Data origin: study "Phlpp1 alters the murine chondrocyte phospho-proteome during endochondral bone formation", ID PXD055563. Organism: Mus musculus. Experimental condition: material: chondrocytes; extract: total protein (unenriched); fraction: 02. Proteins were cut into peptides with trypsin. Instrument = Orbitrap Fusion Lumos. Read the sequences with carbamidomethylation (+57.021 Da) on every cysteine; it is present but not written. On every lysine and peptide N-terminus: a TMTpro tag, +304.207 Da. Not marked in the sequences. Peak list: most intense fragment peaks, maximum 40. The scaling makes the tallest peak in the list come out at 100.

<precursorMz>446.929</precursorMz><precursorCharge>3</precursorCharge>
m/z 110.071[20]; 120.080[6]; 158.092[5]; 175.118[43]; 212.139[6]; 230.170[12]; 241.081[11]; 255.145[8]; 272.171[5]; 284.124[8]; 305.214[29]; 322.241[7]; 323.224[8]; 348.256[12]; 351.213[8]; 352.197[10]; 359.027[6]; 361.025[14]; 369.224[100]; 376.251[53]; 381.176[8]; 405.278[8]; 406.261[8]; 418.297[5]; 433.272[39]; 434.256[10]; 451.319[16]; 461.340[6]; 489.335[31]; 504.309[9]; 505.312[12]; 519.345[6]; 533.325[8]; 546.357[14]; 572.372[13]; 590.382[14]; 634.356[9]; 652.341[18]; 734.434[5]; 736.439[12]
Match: ALTPPADPPR (prob. 0.99)
Modified residues: only the fixed ones
Molecular formula: C54[13C]7H100N14[15N]2O17
Matched intensity: 60%
Cleavages seen: 7 of 9
Protein match: PDZ and LIM domain protein 7 (Pdlim7, Q3TJD7)
Species: Mus musculus
Observed mass: 1337.765 Da
Assignments:
158.092: y1-NH3
175.118: y1
255.145: y2-NH3
272.171: y2
284.124: int PAD
305.214: intact tag
348.256: a1
351.213: y3-H2O
352.197: y3-NH3
369.224: y3
376.251: b1
381.176: int PPAD
461.340: a2
489.335: b2
572.372: b3-H2O
590.382: b3
652.341: y6